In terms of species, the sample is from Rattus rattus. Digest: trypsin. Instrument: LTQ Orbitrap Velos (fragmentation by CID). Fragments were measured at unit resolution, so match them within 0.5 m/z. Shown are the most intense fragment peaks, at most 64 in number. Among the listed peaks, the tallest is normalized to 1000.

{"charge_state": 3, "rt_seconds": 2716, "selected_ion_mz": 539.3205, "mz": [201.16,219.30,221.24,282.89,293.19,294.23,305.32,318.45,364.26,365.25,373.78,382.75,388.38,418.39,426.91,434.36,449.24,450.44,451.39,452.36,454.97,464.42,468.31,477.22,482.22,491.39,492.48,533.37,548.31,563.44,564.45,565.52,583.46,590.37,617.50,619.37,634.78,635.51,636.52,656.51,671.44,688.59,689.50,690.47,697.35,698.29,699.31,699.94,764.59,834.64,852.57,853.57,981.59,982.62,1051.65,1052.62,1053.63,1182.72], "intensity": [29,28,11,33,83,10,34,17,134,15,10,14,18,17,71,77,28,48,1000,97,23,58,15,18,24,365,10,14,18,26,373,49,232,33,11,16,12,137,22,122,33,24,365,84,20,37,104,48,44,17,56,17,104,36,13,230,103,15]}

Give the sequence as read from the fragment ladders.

Precursor m/z = 539.3205, charge = 3+, neutral mass = 1614.940 Da.

y ladder from the C-terminus, baseline water + proton = 19.018:
y1 451.39: +432.37 = K(+304.21)
y2 564.45: +113.06 = L/I
y3 635.51: +71.06 = A
y4 764.59: +129.08 = E
y? 1182.72: +418.13 = a gap, not read here
The last y ion falls 433.23 short of MH+, which corresponds to E with the terminal +304.21

In the b series, reading runs from the N-terminus and begins at a proton (1.007):
b1 434.36: +433.35 = E with the terminal +304.21
b? 590.37: +156.01 = possibly R, or G + V (order not shown)
b? 689.50: +99.13 = V
b? 852.57: +163.07 = Y
b? 981.59: +129.02 = E
b? 1052.62: +71.03 = A
Final b -> MH+ less water: 545.32 = possibly K(+304.21) + L/I (order not shown)

Together the steps give [iTRAQ8plex]-E[156.01]VYEALK[iTRAQ8plex], with each open stretch written as its mass. Mass does not tell L from I, so L stands for either.

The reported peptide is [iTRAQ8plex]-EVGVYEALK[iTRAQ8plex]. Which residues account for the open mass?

156.01 Da is VG, whose residues add up to 156.090.
Whole peptide: calculated 1614.944 Da, measured 1614.940.

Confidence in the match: high
Annotated peaks:
y1+: 451.39
y2+: 564.45
y2++: 282.89
y3+: 635.51
y4+: 764.59
y5++: 464.42
y8+: 1182.72
b1+: 434.36
b3+: 590.37
b4+: 689.50
b5+: 852.57
b5++: 426.91
b6+: 981.59
b6++: 491.39
b7+: 1052.62
b4-H2O+: 671.44
y1+ 13C: 452.36
y2+ 13C: 565.52
y3+ 13C: 636.52
b4+ 13C: 690.47
b5+ 13C: 853.57
b6+ 13C: 982.62
b7+ 13C: 1053.63